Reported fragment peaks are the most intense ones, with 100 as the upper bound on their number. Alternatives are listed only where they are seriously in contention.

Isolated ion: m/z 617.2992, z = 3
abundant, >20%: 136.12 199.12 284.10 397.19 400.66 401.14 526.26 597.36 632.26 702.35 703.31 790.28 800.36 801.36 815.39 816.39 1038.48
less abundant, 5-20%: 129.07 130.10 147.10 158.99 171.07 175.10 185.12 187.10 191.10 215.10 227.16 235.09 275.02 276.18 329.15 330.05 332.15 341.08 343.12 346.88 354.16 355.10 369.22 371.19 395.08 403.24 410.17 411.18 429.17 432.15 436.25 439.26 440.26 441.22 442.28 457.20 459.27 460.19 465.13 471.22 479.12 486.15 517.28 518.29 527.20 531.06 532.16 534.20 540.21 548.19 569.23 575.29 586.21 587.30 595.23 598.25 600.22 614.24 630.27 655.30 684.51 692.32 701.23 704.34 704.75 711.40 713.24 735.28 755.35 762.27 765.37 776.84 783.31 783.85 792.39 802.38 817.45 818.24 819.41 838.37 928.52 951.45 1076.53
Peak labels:
m/z 147.10: y1+
m/z 517.28: y5+
m/z 632.26: y6+
m/z 703.31: y7+
m/z 800.36: y8+
m/z 400.66: y8++
m/z 457.20: y9++
m/z 129.07: b2+
m/z 371.19: b4+
m/z 790.28: b7+
m/z 187.10: y2-NH3+
m/z 614.24: y6-H2O+
m/z 704.34: y7+ M+1
m/z 801.36: y8+ M+1
Call: AGLEC(cam)C(cam)VFIPADLEAGK
ID confidence: 0.99
Theoretical neutral mass: 1848.8750 Da
Precursor mass error: +0.4 ppm
Matched intensity: 21%
Protein: Threonine synthase (Tery_4348, Q10WN4)
Protein positions: 163-179
Measured neutral mass: 1848.876 Da
Residues whose order the peaks leave open: A1-G2, L3-E4, C5-V7, L13-G16

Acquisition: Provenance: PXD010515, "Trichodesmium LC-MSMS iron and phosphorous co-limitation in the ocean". Origin (species): Trichodesmium erythraeum IMS101. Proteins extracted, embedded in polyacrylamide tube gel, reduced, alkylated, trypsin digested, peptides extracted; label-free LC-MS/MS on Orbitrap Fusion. The sample: strain: IMS101. Digested with trypsin. Acquisition was done on Orbitrap Fusion. The fragment scans are low resolution (about ±0.5 m/z).